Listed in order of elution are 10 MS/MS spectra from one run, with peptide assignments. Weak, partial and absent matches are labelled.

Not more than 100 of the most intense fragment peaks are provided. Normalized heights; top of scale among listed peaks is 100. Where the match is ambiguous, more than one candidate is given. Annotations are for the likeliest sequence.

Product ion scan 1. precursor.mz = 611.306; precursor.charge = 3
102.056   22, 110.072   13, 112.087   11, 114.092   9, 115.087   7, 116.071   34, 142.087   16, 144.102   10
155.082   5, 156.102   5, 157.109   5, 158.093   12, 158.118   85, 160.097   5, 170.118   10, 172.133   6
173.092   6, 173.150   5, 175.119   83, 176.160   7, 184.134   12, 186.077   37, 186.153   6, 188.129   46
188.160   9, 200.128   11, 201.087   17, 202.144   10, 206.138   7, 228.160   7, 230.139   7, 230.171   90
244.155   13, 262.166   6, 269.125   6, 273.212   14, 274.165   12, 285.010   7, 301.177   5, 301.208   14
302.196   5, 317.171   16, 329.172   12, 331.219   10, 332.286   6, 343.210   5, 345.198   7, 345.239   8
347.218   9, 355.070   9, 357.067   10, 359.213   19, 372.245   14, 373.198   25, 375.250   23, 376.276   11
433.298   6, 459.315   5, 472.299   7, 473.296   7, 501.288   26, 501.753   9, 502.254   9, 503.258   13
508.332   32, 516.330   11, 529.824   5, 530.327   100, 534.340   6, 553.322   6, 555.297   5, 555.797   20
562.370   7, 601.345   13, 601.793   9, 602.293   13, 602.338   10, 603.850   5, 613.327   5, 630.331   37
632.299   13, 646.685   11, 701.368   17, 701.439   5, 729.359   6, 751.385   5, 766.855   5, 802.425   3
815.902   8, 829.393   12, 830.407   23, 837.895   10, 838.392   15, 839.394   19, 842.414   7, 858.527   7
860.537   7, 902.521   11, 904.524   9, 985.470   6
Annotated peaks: y1 +R at 175.119, y4 +QAE at 503.258, y5 +E at 632.299, y8²⁺ +E[+14.0157]AR at 501.753, y10²⁺ +AE at 601.793, b1 +[+229.1629]-A at 301.208, b2 +A at 372.245, b3 +E at 501.288, b4 +E at 630.331, b5 +A at 701.368, b6 +E at 830.407, b11²⁺ at 729.359, b13²⁺ +AE at 829.393, y1-H2O at 157.109, y1-NH3 at 158.093, y7-NH3 at 842.414, y8-NH3 at 985.470, a1 at 273.212, a3 at 473.296, a4 at 602.338, imm E at 102.056, imm R-NH3 at 112.087, intact tag at 230.171, y8²⁺ 13C at 502.254, y10²⁺ 13C at 602.293
Assignment: [+229.1629]-AAEEAEE[+14.0157]AREQAER
How sure: high, 85%
Calculated monoisotopic mass: 1830.8911 Da
Species: Mus musculus

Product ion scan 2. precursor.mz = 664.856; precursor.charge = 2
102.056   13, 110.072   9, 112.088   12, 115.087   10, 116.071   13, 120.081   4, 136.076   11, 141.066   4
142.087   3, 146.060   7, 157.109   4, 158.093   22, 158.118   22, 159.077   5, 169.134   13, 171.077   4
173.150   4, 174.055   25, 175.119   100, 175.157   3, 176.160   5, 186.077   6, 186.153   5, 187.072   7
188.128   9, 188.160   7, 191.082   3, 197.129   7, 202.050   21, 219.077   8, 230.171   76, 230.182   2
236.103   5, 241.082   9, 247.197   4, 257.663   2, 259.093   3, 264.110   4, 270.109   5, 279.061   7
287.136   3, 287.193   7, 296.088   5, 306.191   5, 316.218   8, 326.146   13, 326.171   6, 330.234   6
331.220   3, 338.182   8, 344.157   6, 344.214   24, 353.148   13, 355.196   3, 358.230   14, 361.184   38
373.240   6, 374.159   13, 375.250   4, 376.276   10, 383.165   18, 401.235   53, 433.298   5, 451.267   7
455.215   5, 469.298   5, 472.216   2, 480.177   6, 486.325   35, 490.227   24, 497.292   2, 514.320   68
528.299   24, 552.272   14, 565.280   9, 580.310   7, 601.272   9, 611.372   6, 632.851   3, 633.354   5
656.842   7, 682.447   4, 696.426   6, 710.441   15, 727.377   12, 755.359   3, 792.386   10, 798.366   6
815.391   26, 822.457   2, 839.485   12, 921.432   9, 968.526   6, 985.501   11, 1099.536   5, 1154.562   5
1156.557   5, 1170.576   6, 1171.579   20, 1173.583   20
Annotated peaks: y1 +R at 175.119, y3 +GE at 361.184, y4 +E at 490.227, y7 +PVQ[+0.9840] at 815.391, y9 +GL at 985.501, b1 +[+229.1629]-N at 344.214, b2 +G at 401.235, b3 +L at 514.320, b4 +P at 611.372, b5 +V at 710.441, b6 +Q[+0.9840] at 839.485, b7 +E at 968.526, y1-H2O at 157.109, y1-NH3 at 158.093, y2-NH3 at 287.136, y3-NH3 at 344.157, y4-H2O at 472.216, y7-NH3 at 798.366, b3-NH3 at 497.292, b6-NH3 at 822.457, a1 at 316.218, a2 at 373.240, a3 at 486.325, a5 at 682.447, int EG-CO at 159.077, int PV-CO at 169.134, int EG at 187.072, int PV at 197.129, int Q[+0.9840]E-H2O at 241.082, int Q[+0.9840]E at 259.093, int PVQ[+0.9840] at 326.171, int PVQ[+0.9840]E at 455.215, imm E at 102.056, imm R-NH3 at 112.088, intact tag at 230.171
Assignment: [+229.1629]-NGLPVQ[+0.9840]EGER
How sure: very high, 99%
Calculated monoisotopic mass: 1327.6935 Da
Species: Mus musculus

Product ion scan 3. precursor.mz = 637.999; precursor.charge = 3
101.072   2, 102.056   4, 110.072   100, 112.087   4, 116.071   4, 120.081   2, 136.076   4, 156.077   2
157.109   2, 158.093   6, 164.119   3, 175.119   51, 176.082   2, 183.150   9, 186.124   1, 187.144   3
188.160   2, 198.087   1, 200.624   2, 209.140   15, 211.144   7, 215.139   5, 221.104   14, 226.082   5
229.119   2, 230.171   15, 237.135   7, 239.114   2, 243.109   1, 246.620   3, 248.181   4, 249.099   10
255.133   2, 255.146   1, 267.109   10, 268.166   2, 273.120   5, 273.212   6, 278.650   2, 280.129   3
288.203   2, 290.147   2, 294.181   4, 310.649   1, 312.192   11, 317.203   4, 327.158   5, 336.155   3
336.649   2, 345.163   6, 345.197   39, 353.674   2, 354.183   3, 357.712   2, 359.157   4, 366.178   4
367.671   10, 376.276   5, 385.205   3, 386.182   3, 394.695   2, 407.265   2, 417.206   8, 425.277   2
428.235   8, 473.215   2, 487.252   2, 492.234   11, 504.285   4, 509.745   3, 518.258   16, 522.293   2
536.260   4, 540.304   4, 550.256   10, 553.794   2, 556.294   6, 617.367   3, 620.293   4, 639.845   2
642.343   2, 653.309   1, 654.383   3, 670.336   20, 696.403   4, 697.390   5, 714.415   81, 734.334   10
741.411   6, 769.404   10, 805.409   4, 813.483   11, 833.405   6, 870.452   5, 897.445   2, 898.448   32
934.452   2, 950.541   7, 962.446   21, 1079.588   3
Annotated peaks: y1 +R at 175.119, y2 +D at 290.147, y5 +LTL at 617.367, y6 +P at 714.415, y6²⁺ at 357.712, y7 +V at 813.483, y8 +H at 950.541, y9 +E at 1079.588, b1 +[+229.1629]-N[+0.9840] at 345.197, b2 +M[+15.9949] at 492.234, b3 +Q at 620.293, b4 +N at 734.334, b5 +V at 833.405, b6 +E at 962.446, b7²⁺ +H at 550.256, y1-H2O at 157.109, y1-NH3 at 158.093, y2-NH3 at 273.120, y4-NH3 at 487.252, y6-H2O at 696.403, y6-NH3 at 697.390, b2-CH4SO at 428.235, b3-CH4SO at 556.294, b4-CH4SO at 670.336, b5-CH4SO at 769.404, b6-CH4SO at 898.448, a1 at 317.203, a5 at 805.409, a6 at 934.452, int PL-CO at 183.150, int LT-CO at 187.144, int HV-CO at 209.140, int PL at 211.144, int LT at 215.139, int VE at 229.119, int HV at 237.135, int EH-CO at 239.114, int QN at 243.109, int EH-H2O at 249.099, int EH at 267.109, int PLT-H2O at 294.181, int PLT at 312.192, int VEH at 366.178, int PLTL at 425.277, int PLTLD at 540.304, imm Q at 101.072, imm E at 102.056, imm H at 110.072, imm R-NH3 at 112.087, intact tag at 230.171
Assignment: [+229.1629]-N[+0.9840]M[+15.9949]QNVEHVPLTLDR
How sure: very high, 99%
Calculated monoisotopic mass: 1910.9723 Da
Species: Mus musculus

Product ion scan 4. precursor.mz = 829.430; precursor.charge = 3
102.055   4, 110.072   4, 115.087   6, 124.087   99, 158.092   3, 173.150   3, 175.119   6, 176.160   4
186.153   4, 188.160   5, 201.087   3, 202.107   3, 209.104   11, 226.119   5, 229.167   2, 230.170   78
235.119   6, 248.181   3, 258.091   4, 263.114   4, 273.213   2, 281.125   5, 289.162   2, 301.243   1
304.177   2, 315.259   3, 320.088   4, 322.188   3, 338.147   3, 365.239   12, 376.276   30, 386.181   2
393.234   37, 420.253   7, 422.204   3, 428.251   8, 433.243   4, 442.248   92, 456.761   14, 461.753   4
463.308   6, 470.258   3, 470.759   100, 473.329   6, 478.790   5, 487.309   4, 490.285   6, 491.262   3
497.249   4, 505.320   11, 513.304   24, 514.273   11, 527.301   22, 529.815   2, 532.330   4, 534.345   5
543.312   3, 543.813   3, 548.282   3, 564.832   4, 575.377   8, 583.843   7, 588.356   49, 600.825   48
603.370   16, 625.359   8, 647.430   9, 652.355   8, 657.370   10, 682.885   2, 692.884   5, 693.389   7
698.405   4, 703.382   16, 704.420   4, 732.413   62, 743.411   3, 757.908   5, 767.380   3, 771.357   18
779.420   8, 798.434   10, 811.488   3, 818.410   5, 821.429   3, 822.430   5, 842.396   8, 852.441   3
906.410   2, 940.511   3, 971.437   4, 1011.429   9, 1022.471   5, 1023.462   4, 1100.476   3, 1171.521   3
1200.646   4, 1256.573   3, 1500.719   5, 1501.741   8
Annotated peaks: y1 +R at 175.119, y3 +GG at 289.162, y5 +PQ at 514.273, y7 +PC[+57.0215] at 771.357, y7²⁺ at 386.181, y8 +A at 842.396, y9 +E at 971.437, y10 +E at 1100.476, y11 +A at 1171.521, b6²⁺ at 478.790, b7²⁺ +E at 543.312, b8 +D at 1200.646, b8²⁺ at 600.825, b9²⁺ +L at 657.370, b10²⁺ +A at 692.884, y1-NH3 at 158.092, y5-NH3 at 497.249, b4-NH3 at 698.405, b5-NH3 at 811.488, a1 at 315.259, imm E at 102.055, intact tag at 230.170, b7²⁺ 13C at 543.813, b10²⁺ 13C at 693.389
Assignment: [+229.1629]-IRESIQEDLAEEAPC[+57.0215]PQGGR via the M+2 peak
How sure: high, 90%
Calculated monoisotopic mass: 2483.2277 Da
Species: Mus musculus

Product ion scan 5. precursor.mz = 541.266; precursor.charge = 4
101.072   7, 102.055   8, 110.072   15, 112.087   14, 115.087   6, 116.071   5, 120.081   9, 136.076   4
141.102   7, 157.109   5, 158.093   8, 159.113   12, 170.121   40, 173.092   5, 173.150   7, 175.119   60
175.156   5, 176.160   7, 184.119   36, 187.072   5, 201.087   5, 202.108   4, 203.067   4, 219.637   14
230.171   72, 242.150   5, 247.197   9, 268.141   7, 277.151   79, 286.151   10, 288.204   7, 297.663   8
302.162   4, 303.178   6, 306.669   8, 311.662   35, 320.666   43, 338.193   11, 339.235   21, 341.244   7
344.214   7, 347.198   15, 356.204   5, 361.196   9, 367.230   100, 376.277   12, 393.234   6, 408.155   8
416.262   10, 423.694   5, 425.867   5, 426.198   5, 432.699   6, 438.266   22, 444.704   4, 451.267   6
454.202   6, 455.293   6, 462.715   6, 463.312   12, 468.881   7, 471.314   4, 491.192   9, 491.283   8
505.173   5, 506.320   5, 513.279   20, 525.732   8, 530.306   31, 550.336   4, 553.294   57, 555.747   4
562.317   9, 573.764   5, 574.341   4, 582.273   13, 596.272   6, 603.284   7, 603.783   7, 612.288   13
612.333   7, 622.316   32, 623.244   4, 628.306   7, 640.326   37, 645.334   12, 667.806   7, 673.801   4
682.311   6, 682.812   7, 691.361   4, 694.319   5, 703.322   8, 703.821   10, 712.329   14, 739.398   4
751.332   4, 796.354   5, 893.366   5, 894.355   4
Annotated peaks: y1 +R at 175.119, y2 +Q at 303.178, y3 +L at 416.262, y4 +N at 530.306, y7²⁺ +QID[+37.9469] at 462.715, y9²⁺ +GE at 555.747, y10²⁺ +L at 612.288, y12²⁺ +AE at 712.329, b1 +[+229.1629]-H at 367.230, b1²⁺ at 184.119, b2 +A at 438.266, b2²⁺ at 219.637, b3 +D at 553.294, b3²⁺ at 277.151, b4 +S at 640.326, b4²⁺ at 320.666, b5 +V at 739.398, y1-H2O at 157.109, y1-NH3 at 158.093, y2-NH3 at 286.151, y4-NH3 at 513.279, y7-NH3²⁺ at 454.202, y10-H2O²⁺ at 603.284, y11-H2O²⁺ at 667.806, y12-H2O²⁺ at 703.322, y12-NH3²⁺ at 703.821, b4-H2O at 622.316, b4-H2O²⁺ at 311.662, b5-H2O²⁺ at 361.196, a1 at 339.235, a4 at 612.333, int AE-CO at 173.092, int AD at 187.072, int AE at 201.087, int DS at 203.067, int QI at 242.150, imm Q at 101.072, imm E at 102.055, imm H at 110.072, imm R-NH3 at 112.087, intact tag at 230.171, y10-H2O²⁺ 13C at 603.783
Assignment: [+229.1629]-HADSVAELGEQIDNLQR, carrying a calcium ion in place of two protons (+37.947 Da) at an undetermined site
How sure: high, 90%

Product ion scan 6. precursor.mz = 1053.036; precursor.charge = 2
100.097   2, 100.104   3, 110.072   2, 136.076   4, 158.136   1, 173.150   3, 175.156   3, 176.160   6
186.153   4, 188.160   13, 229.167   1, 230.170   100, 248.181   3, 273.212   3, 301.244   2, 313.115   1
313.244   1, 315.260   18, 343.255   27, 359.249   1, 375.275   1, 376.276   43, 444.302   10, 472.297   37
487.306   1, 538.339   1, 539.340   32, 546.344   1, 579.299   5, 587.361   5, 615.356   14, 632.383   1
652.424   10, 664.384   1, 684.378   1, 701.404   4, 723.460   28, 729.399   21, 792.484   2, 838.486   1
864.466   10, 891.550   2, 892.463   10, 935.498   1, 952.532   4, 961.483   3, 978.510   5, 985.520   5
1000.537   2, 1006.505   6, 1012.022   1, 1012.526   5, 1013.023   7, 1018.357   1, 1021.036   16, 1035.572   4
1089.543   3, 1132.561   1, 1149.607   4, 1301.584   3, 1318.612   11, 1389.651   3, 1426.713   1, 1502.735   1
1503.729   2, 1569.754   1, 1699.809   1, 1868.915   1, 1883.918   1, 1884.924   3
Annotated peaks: y1 +K[+229.1629] at 376.276, y2 +Y at 539.340, y3 +L at 652.424, y4 +A at 723.460, y5 +D at 838.486, y6 +N at 952.532, b1 +[+229.1629]-L at 343.255, b2 +E at 472.297, b3 +E[+14.0157] at 615.356, b4 +N at 729.399, b5 +Y at 892.463, b6 +N at 1006.505, y1-NH3 at 359.249, y6-NH3 at 935.498, y7-CH4SO at 1035.572, y8-CH4SO at 1149.607, y10-CH4SO at 1426.713, b7-CH4SO at 1089.543, b9-CH4SO at 1318.612, b10-CH4SO at 1389.651, b11-CH4SO at 1502.735, a1 at 315.260, a2 at 444.302, a3 at 587.361, a4 at 701.404, a5 at 864.466, a6 at 978.510, parent-CH4SO²⁺ at 1021.036, imm Y at 136.076, intact tag at 230.170, b11-CH4SO 13C at 1503.729
Assignment: [+229.1629]-LEE[+14.0157]NYNM[+15.9949]NDALYK[+229.1629]
How sure: high, 90%
Calculated monoisotopic mass: 2104.0553 Da

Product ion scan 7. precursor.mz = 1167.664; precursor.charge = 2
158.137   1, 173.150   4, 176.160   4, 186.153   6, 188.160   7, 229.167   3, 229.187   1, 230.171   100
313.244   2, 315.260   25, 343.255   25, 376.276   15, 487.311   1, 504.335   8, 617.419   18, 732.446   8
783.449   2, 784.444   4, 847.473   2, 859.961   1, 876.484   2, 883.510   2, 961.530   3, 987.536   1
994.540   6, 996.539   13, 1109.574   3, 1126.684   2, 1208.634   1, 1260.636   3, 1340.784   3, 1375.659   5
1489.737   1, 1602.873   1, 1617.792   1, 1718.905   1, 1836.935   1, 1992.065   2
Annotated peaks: y1 +K[+229.1629] at 376.276, y2 +Q at 504.335, y3 +I at 617.419, y4 +D at 732.446, y5 +D at 847.473, y6 +F at 994.540, y7 +D at 1109.574, y8 +V at 1208.634, y9²⁺ +K[+229.1629] at 783.449, y11²⁺ +GE at 876.484, y13 +PE[+14.0157] at 1992.065, y13²⁺ at 996.539, b1 +[+229.1629]-I at 343.255, b6 at 1126.684, b8 +VD at 1340.784, b10 +FD at 1602.873, y2-NH3 at 487.311, y13-H2O²⁺ at 987.536, a1 at 315.260, int PE[+14.0157]GEK[+229.1629] at 784.444, int PE[+14.0157]GEK[+229.1629]V at 883.510, intact tag at 230.171
Assignment: [+229.1629]-IPE[+14.0157]GEK[+229.1629]VDFDDIQK[+229.1629]
How sure: moderate, 75%
Other candidates: [+229.1629]-IPEGE[+14.0157]K[+229.1629]VDFDDIQK[+229.1629] (very low, 10%)
The peaks do not settle the modification site.
Species: Mus musculus

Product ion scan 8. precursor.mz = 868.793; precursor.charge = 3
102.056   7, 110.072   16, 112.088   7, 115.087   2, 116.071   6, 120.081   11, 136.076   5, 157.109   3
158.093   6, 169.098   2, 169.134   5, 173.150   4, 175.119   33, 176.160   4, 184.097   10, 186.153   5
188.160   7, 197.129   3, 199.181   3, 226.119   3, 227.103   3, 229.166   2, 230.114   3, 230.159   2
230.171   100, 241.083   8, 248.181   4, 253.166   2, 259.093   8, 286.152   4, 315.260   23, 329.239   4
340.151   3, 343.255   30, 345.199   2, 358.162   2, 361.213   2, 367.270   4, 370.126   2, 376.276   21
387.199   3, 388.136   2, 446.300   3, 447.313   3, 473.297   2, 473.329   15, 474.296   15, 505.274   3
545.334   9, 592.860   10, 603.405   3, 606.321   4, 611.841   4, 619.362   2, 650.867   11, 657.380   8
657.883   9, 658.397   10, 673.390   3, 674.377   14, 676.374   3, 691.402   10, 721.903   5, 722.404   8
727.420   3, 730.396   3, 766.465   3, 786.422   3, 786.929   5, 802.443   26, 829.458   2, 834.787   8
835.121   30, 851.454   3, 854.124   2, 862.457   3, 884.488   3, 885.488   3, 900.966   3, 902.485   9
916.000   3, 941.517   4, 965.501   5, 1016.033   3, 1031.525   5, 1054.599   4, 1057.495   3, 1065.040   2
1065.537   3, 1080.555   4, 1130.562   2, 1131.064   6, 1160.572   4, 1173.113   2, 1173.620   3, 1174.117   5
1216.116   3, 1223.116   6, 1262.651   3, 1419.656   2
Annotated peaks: y1 +R at 175.119, y4 +TTQ at 505.274, y5 +T at 606.321, y7 +PV at 802.443, y10²⁺ +LLR at 592.860, y11²⁺ +E at 657.380, y12²⁺ +E at 721.903, y13²⁺ +E at 786.422, y17²⁺ at 1065.040, y18²⁺ +M at 1130.562, b1 +[+229.1629]-I at 343.255, b2 +M at 474.296, b3 +A at 545.334, b4 +E at 674.377, b5 +K[+100.0160] at 902.485, b6 +E at 1031.525, b7 +E at 1160.572, b12²⁺ at 900.966, y1-H2O at 157.109, y1-NH3 at 158.093, y2-NH3 at 286.152, y3-NH3 at 387.199, y8-NH3 at 941.517, y9-NH3 at 1054.599, a1 at 315.260, a2 at 446.300, parent-NH3³⁺ at 862.457, int EEE-H2O at 370.126, int EEE at 388.136, imm E at 102.056, imm R-NH3 at 112.088, intact tag at 230.171, y11²⁺ 13C at 657.883, y12²⁺ 13C at 722.404, y13²⁺ 13C at 786.929, y17²⁺ 13C at 1065.537, y18²⁺ 13C at 1131.064
Assignment: [+229.1629]-IMAEK[+100.0160]EEEELLRPVTTTQR via the M+2 peak
How sure: high, 90%
Calculated monoisotopic mass: 2601.3523 Da
Species: Mus musculus

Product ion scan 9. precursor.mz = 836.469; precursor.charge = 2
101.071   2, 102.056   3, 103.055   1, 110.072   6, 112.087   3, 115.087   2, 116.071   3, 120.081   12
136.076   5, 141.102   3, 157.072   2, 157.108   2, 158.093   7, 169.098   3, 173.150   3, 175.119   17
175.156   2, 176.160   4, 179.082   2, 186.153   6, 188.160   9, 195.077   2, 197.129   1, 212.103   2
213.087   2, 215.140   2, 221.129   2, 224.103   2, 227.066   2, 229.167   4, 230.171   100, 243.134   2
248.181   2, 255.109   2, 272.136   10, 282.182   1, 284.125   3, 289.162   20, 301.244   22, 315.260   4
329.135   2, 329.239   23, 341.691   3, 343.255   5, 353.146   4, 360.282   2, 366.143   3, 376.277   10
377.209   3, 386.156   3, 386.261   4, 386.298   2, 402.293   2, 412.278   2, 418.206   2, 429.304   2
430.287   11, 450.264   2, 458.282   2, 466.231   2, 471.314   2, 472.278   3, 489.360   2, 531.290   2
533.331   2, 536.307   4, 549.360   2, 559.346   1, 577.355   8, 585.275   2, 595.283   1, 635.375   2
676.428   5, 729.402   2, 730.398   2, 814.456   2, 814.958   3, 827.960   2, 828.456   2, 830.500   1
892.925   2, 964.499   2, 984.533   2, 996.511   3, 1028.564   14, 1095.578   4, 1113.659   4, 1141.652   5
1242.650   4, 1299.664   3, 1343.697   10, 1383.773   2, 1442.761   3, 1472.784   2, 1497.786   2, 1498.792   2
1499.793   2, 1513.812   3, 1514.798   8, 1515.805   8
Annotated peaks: y1 +R at 175.119, y2 +N at 289.162, y3 +E at 418.206, y4 +I at 531.290, y9 at 996.511, y10 +V at 1095.578, y11 +F at 1242.650, y12 +T at 1343.697, b1 +[+229.1629]-V at 329.239, b2 +T at 430.287, b3 +F at 577.355, b4 +V at 676.428, b8 at 1028.564, b9 +I at 1141.652, b11 +IE at 1383.773, y1-H2O at 157.108, y1-NH3 at 158.093, y2-NH3 at 272.136, b2-H2O at 412.278, b3-H2O at 559.346, a1 at 301.244, a2 at 402.293, a3 at 549.360, a9 at 1113.659, parent-NH3²⁺ at 827.960, int D[-18.0106]TPG at 353.146, imm E at 102.056, imm R-NH3 at 112.087, imm F at 120.081, intact tag at 230.171, parent-NH3²⁺ 13C at 828.456
Assignment: [+229.1629]-VTFVD[-18.0106]TPGIIENR
How sure: moderate, 80%
Other candidates: [+229.1629]-VTFVDT[-18.0106]PGIIENR (very low, 10%)
The peaks do not settle the modification site.
Species: Mus musculus

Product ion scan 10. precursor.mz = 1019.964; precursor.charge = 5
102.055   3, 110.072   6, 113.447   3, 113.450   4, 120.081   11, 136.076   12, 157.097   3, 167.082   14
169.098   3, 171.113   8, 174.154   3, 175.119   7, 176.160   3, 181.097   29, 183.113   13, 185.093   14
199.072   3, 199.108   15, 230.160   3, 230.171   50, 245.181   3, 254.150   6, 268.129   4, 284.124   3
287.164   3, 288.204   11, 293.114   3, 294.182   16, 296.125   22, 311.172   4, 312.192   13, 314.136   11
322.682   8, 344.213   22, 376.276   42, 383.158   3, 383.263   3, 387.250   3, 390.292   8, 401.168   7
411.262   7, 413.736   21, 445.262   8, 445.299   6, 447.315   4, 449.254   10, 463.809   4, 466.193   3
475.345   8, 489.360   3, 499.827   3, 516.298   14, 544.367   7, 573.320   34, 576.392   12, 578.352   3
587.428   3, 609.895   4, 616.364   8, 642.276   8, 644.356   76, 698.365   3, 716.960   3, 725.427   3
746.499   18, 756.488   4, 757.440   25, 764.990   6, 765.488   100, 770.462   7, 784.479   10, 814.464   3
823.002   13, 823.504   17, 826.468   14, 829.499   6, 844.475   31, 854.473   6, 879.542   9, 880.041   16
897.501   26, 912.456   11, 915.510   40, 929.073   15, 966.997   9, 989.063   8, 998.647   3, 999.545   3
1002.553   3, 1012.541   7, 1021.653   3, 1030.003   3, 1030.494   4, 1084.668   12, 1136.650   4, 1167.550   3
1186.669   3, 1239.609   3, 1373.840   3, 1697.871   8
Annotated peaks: y1 +K[+229.1629] at 376.276, y2 +V at 475.345, y3 +T at 576.392, y5 +GL at 746.499, y7²⁺ +K[+229.1629]D at 609.895, y9²⁺ +TI at 716.960, y10²⁺ +P at 765.488, y11²⁺ +D at 823.002, y12²⁺ +L at 879.542, y13²⁺ +V at 929.073, y16²⁺ +PTI at 1084.668, b1 +[+229.1629]-N at 344.213, b2 +T at 445.262, b3 +A at 516.298, b4 +G at 573.320, b5 +A at 644.356, b6 +I at 757.440, b7 +S at 844.475, b8 +A at 915.510, y10-H2O²⁺ at 756.488, b7-H2O at 826.468, b8-H2O at 897.501, a5 at 616.364, int PS-CO at 157.097, int PS-H2O at 167.082, int AP at 169.098, int GL at 171.113, int PT-H2O at 181.097, int PS at 185.093, int PT at 199.108, int EY at 293.114, int PTI-H2O at 294.182, int PSE-H2O at 296.125, int PTI at 312.192, int PSE at 314.136, int PSES at 401.168, int PTIV at 411.262, int PTIK[+229.1629]D at 784.479, imm E at 102.055, imm Y at 136.076, intact tag at 230.171, y11²⁺ 13C at 823.504, y12²⁺ 13C at 880.041
Assignment: [+229.1629]-NTAGAISAPSESTGTIIC[+57.0215]K[+229.1629]DEYEAPTIVLDPTIK[+229.1629]DGLTVK[+229.1629] via the M+3 peak
How sure: high, 90%
Calculated monoisotopic mass: 5091.7713 Da
Species: Mus musculus

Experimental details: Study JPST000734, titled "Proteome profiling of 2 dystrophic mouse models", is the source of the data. The sample was sourced from Mus musculus. Conditions of this sample: strain: C57BL/6 background; material: tibialis anterior muscle; health: mixed: healthy and Duchenne muscular dystrophy models; multiplexed genotypes: wild type, mdx, mdx52 (3 mice each); fraction: IEF fraction 37. Proteolysis was carried out with trypsin. Acquisition details: instrument Q Exactive, fragmentation HCD.